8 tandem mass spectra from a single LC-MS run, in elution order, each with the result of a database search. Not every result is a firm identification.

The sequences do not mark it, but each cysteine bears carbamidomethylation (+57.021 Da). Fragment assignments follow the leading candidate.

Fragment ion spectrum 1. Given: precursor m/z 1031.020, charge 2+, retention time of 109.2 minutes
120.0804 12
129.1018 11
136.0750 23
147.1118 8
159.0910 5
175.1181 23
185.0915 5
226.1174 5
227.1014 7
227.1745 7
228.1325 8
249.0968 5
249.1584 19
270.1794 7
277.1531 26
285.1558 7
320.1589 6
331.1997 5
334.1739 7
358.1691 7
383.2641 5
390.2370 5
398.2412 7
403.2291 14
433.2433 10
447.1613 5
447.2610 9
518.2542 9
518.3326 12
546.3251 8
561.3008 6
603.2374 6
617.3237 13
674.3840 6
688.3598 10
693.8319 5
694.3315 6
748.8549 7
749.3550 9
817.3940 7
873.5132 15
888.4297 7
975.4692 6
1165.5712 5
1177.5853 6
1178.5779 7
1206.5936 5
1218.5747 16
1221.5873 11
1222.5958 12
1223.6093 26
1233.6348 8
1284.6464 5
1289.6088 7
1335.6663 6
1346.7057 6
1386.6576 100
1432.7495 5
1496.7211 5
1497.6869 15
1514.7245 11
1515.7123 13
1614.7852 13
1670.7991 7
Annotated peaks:
- immonium Y, 136.0750
- immonium W, 159.0910
- y1, 175.1181
- int QP, 226.1174
- int LL, 227.1745
- int VQ, 228.1325
- a2, 249.1584
- int LGV, 270.1794
- b2, 277.1531
- int GVQ, 285.1558
- int LLGV, 383.2641
- b3, 390.2370
- int LGVQ, 398.2412
- y3, 403.2291
- b4, 447.2610
- y4, 518.2542
- a5, 518.3326
- b5, 546.3251
- y5, 617.3237
- b6, 674.3840
- y6, 688.3598
- y13 2+, 693.8319
- y13 2+ iso1, 694.3315
- y14-H2O 2+, 748.8549
- y14-NH3 2+, 749.3550
- y7, 817.3940
- y8, 888.4297
- y9, 975.4692
- y11, 1218.5747
- y12, 1289.6088
- y13, 1386.6576
- y14-H2O, 1496.7211
- y14-NH3, 1497.6869
- y14, 1514.7245
- y16, 1670.7991
Candidate: YLLGVQPAWGSAEAVDIDR at M+1 (prob. 0.90)

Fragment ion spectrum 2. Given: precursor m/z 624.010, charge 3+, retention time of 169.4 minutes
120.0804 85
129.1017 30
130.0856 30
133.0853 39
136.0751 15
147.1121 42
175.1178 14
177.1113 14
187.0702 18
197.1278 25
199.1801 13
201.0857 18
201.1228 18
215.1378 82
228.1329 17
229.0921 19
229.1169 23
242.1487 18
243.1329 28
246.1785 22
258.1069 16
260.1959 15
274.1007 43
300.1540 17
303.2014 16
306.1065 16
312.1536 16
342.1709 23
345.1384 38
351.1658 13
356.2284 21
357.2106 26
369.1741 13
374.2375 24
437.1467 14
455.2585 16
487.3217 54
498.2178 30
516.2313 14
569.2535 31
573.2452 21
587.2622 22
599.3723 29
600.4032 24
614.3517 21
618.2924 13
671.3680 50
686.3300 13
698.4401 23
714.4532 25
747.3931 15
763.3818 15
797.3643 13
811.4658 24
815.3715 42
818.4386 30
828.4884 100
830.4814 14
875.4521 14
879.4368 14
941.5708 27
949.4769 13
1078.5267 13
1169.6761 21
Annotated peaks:
- y1-H2O, 129.1017
- y1-NH3, 130.0856
- y1, 147.1121
- int GE, 187.0702
- int EA, 201.0857
- int IS, 201.1228
- a2, 215.1378
- int IN, 228.1329
- int NN, 229.0921
- int ID, 229.1169
- int LQ, 242.1487
- b2, 243.1329
- y2, 246.1785
- int GEA, 258.1069
- int SGE, 274.1007
- int AID, 300.1540
- b3-H2O, 312.1536
- int SGEA, 345.1384
- y3-H2O, 356.2284
- y3-NH3, 357.2106
- b4-H2O, 369.1741
- y3, 374.2375
- int LINN, 455.2585
- y4, 487.3217
- b5-H2O, 498.2178
- b5, 516.2313
- b6-H2O, 569.2535
- b6, 587.2622
- y5, 600.4032
- y6, 714.4532
- b8-H2O, 797.3643
- y7-NH3, 811.4658
- b8, 815.3715
- y7, 828.4884
- y8, 941.5708
- y10, 1169.6761
Candidate: EISGEAIDLINNLLQVK at M+1 (prob. 0.90)

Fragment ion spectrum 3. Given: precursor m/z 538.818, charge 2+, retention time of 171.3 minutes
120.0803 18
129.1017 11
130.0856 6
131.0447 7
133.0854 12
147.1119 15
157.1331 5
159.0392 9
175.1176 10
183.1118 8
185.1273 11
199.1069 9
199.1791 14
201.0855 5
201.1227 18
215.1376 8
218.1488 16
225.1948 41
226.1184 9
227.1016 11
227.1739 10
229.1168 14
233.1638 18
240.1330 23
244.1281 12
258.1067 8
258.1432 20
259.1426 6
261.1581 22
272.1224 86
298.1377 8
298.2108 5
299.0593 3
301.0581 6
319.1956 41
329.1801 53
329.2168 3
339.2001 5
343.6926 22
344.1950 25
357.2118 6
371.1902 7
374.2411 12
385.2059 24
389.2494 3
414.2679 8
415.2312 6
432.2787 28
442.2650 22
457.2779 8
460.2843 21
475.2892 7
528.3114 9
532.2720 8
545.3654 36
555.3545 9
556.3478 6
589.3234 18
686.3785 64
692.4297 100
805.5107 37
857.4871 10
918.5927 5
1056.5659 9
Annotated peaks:
- immonium F, 120.0803
- y1-H2O, 129.1017
- y1-NH3, 130.0856
- a1, 131.0447
- y1, 147.1119
- b1, 159.0392
- int LL-CO, 199.1791
- y2-NH3, 201.1227
- int LT, 215.1376
- y2, 218.1488
- int LL, 227.1739
- int LF-CO, 233.1638
- a2, 244.1281
- int LF, 261.1581
- b2, 272.1224
- y3, 319.1956
- a3, 357.2118
- int LLF, 374.2411
- b3, 385.2059
- y4-H2O, 414.2679
- y4, 432.2787
- int FILT, 475.2892
- b4, 532.2720
- y5, 545.3654
- y6, 692.4297
- y7, 805.5107
- y8, 918.5927
Candidate: [Carbamyl]-DLLFILTAK (prob. 0.99)

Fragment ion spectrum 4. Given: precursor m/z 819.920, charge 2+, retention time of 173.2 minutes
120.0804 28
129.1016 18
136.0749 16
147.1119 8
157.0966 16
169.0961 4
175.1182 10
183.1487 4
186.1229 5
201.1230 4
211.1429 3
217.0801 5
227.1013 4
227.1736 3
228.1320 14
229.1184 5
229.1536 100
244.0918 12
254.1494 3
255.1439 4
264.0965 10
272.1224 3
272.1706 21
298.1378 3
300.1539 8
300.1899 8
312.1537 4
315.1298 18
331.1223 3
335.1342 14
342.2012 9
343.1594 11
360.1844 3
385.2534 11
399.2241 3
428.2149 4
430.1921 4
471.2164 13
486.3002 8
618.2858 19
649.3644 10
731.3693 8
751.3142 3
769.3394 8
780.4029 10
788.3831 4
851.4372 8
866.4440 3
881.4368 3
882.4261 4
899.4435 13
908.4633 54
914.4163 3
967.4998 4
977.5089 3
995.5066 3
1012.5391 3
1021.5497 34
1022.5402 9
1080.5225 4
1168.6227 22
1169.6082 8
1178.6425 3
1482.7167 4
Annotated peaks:
- immonium F, 120.0804
- a1, 129.1016
- immonium Y, 136.0749
- b1, 157.0966
- y1, 175.1182
- int LP-CO, 183.1487
- int LP, 211.1429
- b2, 228.1320
- int DQ, 244.0918
- y2-NH3, 255.1439
- y2, 272.1706
- int ADQ, 315.1298
- b3, 343.1594
- y3, 385.2534
- b4, 471.2164
- y4, 486.3002
- b5, 618.2858
- y5, 649.3644
- b6, 731.3693
- y6, 780.4029
- b7, 788.3831
- y7, 851.4372
- y8, 908.4633
- y9, 1021.5497
- y10, 1168.6227
Candidate: [Carbamyl]-IADQFLGAMYTLPR (prob. 0.90)

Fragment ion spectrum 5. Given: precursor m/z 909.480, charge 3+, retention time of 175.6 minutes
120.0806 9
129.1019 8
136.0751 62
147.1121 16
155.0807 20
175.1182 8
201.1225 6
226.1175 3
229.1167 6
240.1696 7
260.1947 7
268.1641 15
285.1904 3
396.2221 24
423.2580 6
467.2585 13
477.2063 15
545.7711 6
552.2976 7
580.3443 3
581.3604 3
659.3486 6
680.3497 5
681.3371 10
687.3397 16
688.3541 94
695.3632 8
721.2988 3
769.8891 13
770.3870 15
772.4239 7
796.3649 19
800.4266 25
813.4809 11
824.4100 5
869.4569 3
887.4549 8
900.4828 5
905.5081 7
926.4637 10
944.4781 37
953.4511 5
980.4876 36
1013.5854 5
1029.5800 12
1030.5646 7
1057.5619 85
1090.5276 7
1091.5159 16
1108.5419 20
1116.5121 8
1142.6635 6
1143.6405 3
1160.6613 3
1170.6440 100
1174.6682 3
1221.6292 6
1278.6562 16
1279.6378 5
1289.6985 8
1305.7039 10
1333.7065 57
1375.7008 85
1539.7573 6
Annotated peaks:
- y1-H2O, 129.1019
- immonium Y, 136.0751
- y1, 147.1121
- int PG, 155.0807
- a2, 201.1225
- b2, 229.1167
- y2, 260.1947
- int PGL, 268.1641
- int PGLQ, 396.2221
- y3, 423.2580
- int PGLQA, 467.2585
- b4-H2O, 477.2063
- y9-H2O 2+, 545.7711
- y4, 552.2976
- int PGLQAL, 580.3443
- int PLLSGL, 581.3604
- y5, 681.3371
- b6-H2O, 687.3397
- y12 2+, 688.3541
- y13 2+, 769.8891
- y13 2+ iso1, 770.3870
- y6, 796.3649
- b7-H2O, 800.4266
- b8-H2O, 887.4549
- b17-H2O 2+, 900.4828
- b9-H2O, 944.4781
- y8, 980.4876
- b10-H2O, 1057.5619
- y9-H2O, 1090.5276
- y9-NH3, 1091.5159
- y9, 1108.5419
- b11-H2O, 1170.6440
- y10, 1221.6292
- y11, 1278.6562
- b12-H2O, 1333.7065
- y12, 1375.7008
Candidate: Q[Deamidated]VEHPLLSGLLYPGLQALDEEYLK (prob. 0.99)

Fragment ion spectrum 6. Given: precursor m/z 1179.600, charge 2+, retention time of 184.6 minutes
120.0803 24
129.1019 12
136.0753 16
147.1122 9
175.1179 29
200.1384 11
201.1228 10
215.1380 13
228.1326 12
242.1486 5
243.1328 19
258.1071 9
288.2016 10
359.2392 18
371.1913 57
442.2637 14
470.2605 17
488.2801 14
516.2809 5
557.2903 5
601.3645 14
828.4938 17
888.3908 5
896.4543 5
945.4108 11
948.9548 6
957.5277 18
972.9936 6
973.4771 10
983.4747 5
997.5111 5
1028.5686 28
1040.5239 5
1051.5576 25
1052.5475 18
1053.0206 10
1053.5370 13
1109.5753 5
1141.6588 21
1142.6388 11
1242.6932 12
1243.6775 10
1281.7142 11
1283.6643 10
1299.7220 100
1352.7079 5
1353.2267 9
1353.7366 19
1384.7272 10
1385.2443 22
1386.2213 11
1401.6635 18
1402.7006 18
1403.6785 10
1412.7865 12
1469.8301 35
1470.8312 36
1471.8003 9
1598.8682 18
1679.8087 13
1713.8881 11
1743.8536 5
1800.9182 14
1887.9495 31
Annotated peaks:
- y1, 175.1179
- int QV-CO, 200.1384
- a2, 215.1380
- int QV, 228.1326
- b2, 243.1328
- int EQ, 258.1071
- y2, 288.2016
- y3, 359.2392
- b3, 371.1913
- a4, 442.2637
- b4, 470.2605
- y4, 488.2801
- b5, 557.2903
- y5, 601.3645
- y7, 828.4938
- b8, 888.3908
- b9, 945.4108
- y8, 957.5277
- y9, 1028.5686
- y10, 1141.6588
- y11, 1242.6932
- y12-H2O, 1281.7142
- y12, 1299.7220
- y14, 1469.8301
- y14 iso1, 1470.8312
- y15, 1598.8682
- y16, 1713.8881
- y17, 1800.9182
- y18, 1887.9495
Candidate: LEQVSSDEGIGTLAENLLEALR at M+1 (prob. 0.90)

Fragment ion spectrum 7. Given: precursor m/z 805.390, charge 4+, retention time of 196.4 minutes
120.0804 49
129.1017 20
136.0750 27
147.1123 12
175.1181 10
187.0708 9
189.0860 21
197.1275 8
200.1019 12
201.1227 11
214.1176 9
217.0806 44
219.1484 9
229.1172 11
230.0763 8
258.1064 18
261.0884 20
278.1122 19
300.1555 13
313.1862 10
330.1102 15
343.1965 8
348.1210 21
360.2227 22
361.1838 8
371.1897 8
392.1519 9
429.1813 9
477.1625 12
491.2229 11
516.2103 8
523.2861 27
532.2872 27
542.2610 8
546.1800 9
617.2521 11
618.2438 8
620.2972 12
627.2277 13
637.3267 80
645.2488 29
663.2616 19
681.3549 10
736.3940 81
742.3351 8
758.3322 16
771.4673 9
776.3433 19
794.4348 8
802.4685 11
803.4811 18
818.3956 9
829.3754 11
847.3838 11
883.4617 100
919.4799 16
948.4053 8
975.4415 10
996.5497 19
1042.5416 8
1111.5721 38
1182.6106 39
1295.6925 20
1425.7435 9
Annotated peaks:
- immonium F, 120.0804
- y1-H2O, 129.1017
- immonium Y, 136.0750
- y1, 147.1123
- int AD, 187.0708
- a2, 189.0860
- int AQ, 200.1019
- int LD-CO, 201.1227
- int VN, 214.1176
- b2, 217.0806
- int LD, 229.1172
- int DN, 230.0763
- int QE, 258.1064
- int EM, 261.0884
- int NY, 278.1122
- int LAD, 300.1555
- int LAQ, 313.1862
- b3-H2O, 330.1102
- y3-NH3, 343.1965
- b3, 348.1210
- y3, 360.2227
- int FVN, 361.1838
- int QEL, 371.1897
- int NYN, 392.1519
- b4, 477.1625
- int VNYN, 491.2229
- y4, 523.2861
- b5-H2O, 546.1800
- y5-NH3, 620.2972
- y5, 637.3267
- b6-H2O, 645.2488
- b6, 663.2616
- y6, 736.3940
- b7-H2O, 758.3322
- b7, 776.3433
- b8-H2O, 829.3754
- b8, 847.3838
- y7, 883.4617
- b9, 975.4415
- y8, 996.5497
- y9, 1111.5721
- y10, 1182.6106
- y11, 1295.6925
Candidate: SEMESVLAQLDNYGQQELADLFVNYNVK at M+1 (prob. 0.85); else another sequence or form (prob. 0.15)

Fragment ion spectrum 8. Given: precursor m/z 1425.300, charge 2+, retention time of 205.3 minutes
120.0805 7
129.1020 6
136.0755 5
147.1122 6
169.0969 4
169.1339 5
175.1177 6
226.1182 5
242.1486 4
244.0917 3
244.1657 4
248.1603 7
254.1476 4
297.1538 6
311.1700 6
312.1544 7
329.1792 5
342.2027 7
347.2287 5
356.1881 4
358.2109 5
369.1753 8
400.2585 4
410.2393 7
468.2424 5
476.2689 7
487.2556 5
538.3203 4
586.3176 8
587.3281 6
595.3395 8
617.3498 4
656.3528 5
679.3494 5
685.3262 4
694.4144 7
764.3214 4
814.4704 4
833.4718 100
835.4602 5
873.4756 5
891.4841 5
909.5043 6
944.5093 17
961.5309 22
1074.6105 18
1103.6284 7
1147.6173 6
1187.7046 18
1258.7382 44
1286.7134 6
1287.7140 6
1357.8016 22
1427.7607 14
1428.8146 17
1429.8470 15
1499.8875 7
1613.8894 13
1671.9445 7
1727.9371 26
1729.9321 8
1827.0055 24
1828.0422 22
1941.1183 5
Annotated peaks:
- immonium F, 120.0805
- y1-H2O, 129.1020
- y1, 147.1122
- int QP, 226.1182
- b3, 242.1486
- y2, 248.1603
- int VGP, 254.1476
- b4-H2O, 311.1700
- int PVD, 312.1544
- b4, 329.1792
- int DLL, 342.2027
- y3, 347.2287
- int PFL, 358.2109
- int GPVD, 369.1753
- b5-H2O, 410.2393
- y4, 476.2689
- int PFLE, 487.2556
- int PVDLL, 538.3203
- int PFLEV, 586.3176
- y7, 833.4718
- b10-H2O, 891.4841
- b10, 909.5043
- y8-NH3, 944.5093
- y8, 961.5309
- y9, 1074.6105
- b12-H2O, 1103.6284
- y10, 1187.7046
- y11, 1258.7382
- y12, 1357.8016
- y14, 1499.8875
- y17, 1828.0422
- y18, 1941.1183
Candidate: ALGSVGPVDLLVNN[Deamidated]AAVALLQPFLEVTK (prob. 0.45); else ALGSVGPVDLLVNNAAVALLQPFLEVTK at M+1 (prob. 0.35); else ALGSVGPVDLLVN[Deamidated]NAAVALLQPFLEVTK (prob. 0.20)

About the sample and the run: The material is from Homo sapiens. Experimental condition: run type: fraction series; strain: HEK293; material: cells; dose: 1 mg peptide; fraction: 01. The proteins underwent trypsin digestion. The peptide ions were fragmented by HCD.